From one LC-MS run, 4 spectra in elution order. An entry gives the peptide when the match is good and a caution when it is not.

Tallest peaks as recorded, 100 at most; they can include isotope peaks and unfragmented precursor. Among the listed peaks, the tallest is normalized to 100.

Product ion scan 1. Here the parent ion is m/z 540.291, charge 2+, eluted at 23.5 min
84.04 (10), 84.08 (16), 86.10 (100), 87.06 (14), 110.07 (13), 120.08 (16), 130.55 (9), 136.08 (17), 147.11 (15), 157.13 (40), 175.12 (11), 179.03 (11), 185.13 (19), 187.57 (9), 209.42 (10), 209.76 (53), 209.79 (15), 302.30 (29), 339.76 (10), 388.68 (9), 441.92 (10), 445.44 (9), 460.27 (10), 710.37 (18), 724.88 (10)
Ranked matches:
  AINAYSDVVK [30%]
  ALNAYSDVVK [30%]
Peak identities (first sequence):
immonium K-NH3 84.08
immonium L/I 86.10
immonium N 87.06
immonium Y 136.08
y1 147.11
a2 157.13
b2 185.13
y4 460.27
y6 710.37

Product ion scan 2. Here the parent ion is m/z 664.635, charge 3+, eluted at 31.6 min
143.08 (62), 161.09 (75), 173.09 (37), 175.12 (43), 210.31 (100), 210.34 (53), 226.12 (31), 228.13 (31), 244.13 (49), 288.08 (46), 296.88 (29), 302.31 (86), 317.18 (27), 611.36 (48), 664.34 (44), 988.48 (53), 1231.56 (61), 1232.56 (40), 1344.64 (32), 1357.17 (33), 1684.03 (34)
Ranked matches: no reliable match

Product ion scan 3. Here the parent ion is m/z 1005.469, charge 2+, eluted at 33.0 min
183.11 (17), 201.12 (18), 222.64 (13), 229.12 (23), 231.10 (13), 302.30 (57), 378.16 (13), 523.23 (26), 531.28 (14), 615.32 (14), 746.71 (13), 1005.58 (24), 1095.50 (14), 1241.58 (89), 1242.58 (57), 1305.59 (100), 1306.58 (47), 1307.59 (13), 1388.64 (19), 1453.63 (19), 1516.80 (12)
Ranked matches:
  LDVTEFPGENTQGVSM[Oxidation]NR [60%]
Peak identities:
a2 201.12
b2 229.12
internal TEF 378.16
y4 523.23
y6-CH4SO 615.32
y12-CH4SO 1241.58
y12-CH4SO+i 1242.58
y12 1305.59
b13 1388.64

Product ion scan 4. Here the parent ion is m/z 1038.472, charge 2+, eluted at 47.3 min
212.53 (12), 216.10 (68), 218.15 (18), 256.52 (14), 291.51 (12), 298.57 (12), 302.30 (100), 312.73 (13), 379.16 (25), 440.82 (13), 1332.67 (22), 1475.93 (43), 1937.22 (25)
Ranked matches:
  SQYWDPTFEDTM[Oxidation]DLIAK [60%]
Peak identities:
b2 216.10
y2 218.15
b3 379.16
y12-CH4SO 1332.67

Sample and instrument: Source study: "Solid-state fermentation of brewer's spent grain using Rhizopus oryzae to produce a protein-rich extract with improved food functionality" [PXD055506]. Species in the dataset: Hordeum vulgare and Rhizopus arrhizus. Brewer's spent grain, a brewing side stream, was fermented in solid state with the edible fungus Rhizopus oryzae to make a protein-rich extract for food use. Proteomics characterised the protein composition of raw and fermented spent grain and of protein extracts made from fermented and non-fermented grain, including different fermentation times. Sample conditions: treatment: solid-state fermentation with Rhizopus oryzae; material: brewer's spent grain. Proteins were cut into peptides with trypsin. Fragmentation by HCD; spectra measured on Q Exactive HF.